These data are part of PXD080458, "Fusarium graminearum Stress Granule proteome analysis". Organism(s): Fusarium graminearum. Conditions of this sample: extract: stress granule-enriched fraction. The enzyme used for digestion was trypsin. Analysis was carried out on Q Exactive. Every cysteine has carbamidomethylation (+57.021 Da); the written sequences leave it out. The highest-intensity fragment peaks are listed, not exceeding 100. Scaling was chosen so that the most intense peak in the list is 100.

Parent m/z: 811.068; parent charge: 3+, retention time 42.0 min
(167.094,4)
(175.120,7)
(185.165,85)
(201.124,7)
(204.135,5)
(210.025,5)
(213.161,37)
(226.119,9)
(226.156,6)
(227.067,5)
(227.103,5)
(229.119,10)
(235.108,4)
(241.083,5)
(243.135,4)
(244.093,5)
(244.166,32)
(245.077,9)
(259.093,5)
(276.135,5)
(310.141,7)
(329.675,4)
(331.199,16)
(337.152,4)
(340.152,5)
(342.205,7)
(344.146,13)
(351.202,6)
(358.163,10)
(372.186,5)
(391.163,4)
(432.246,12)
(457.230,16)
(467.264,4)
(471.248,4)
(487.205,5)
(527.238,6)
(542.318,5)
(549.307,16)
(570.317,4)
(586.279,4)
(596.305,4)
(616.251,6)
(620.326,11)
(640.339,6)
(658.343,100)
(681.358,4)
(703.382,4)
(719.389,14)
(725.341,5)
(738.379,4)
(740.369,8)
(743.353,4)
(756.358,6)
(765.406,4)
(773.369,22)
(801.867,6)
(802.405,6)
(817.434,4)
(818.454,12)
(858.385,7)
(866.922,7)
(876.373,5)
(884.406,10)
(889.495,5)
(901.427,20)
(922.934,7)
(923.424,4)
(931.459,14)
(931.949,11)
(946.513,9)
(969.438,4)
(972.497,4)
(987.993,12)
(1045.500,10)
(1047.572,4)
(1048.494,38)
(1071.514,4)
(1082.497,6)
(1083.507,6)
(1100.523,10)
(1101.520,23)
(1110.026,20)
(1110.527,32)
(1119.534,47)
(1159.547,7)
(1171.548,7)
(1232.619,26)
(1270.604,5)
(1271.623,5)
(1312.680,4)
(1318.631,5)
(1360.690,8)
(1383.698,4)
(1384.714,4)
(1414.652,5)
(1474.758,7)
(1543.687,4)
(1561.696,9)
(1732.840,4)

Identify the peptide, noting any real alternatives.
LVEDLEEENKLAFQDPETSPK (secure, 99%)

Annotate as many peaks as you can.
a2 185.165; internal VE-CO 201.124; b2 213.161; y2-H2O 226.156; internal ED-H2O 227.067; internal PE 227.103; internal VE 229.119; internal EE-H2O 241.083; internal LE 243.135; internal EN 244.093; y2 244.166; internal ED 245.077; internal EE 259.093; internal FQ 276.135; y6^2+ 329.675; y3 331.199; internal EDL-H2O 340.152; b3 342.205; internal VED 344.146; internal EDL 358.163; internal ENK 372.186; internal FQD 391.163; y4 432.246; b4 457.230; internal EDLE 487.205; a5 542.318; b5 570.317; y6-H2O 640.339; y6 658.343; y7 773.369; y14^2+ 802.405; y15^2+ 866.922; y8-NH3 884.406; y8 901.427; y16-NH3^2+ 922.934; y17^2+ 987.993; y18^2+ 1045.500; y9 1048.494; y10-H2O 1101.520; y19^2+ 1110.026; y19^2+ M+1 1110.527; y10 1119.534; y20^2+ 1159.547; y11 1232.619; b11 1312.680; b12 1383.698; y13 1474.758; y15 1732.840

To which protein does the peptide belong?
Rho-GTPase-activating protein 8 (FUG_LOCUS343184, A0A2H3HU55, Gibberella zeae), residues 152 to 172.

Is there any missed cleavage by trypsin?
It contains 1, located after K10.